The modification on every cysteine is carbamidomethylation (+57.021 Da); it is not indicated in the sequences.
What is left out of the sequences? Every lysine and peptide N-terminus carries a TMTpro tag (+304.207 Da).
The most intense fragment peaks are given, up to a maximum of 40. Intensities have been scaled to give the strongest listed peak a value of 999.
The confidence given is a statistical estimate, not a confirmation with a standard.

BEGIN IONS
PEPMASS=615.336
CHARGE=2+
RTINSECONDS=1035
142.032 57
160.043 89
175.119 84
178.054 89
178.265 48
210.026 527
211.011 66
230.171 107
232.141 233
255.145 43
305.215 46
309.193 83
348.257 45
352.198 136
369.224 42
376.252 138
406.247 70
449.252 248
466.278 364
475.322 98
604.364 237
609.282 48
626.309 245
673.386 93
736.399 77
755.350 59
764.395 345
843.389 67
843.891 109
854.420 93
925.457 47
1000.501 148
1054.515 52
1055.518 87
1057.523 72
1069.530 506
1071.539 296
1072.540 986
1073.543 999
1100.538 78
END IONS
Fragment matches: 466.278 (y(4)), 764.395 (b(4)), 449.252 (y(4)-NH3), 626.309 (y(5)), 604.364 (b(3)), 376.252 (b(1)), 352.198 (y(3)-NH3), 475.322 (b(2)), 854.420 (y(7)), 175.119 (y(1)), 736.399 (a(4)), 755.350 (y(6)), 609.282 (y(5)-NH3), 305.215 (intact tag), 348.257 (a(1)), 255.145 (y(2)-NH3), 369.224 (y(3))
Best candidate: AVECPPPR
Probability correct: 0.99
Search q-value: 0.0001; Protein match: Lysine--tRNA ligase (Kars1, Q99MN1); Residues: 429-436; Neutral mass: 1228.657 Da

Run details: The sample was prepared from Mus musculus. Sample details: material: heart. Digestion of the proteins employed trypsin. The mass spectrometer used was Orbitrap Fusion Lumos, with HCD as the fragmentation method.